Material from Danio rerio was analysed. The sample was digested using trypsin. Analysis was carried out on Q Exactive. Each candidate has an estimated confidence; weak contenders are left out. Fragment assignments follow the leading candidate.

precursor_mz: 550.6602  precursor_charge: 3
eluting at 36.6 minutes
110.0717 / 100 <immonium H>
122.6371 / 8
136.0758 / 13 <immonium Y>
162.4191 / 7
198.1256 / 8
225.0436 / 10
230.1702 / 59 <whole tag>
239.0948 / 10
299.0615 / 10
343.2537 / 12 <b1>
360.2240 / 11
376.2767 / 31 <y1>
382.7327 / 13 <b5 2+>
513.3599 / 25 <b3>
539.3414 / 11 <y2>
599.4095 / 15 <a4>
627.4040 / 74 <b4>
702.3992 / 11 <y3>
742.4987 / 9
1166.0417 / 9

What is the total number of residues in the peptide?
10 residues long.

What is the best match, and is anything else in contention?
* [TMT6plex]-IIGNHALYYK[TMT6plex] (99%)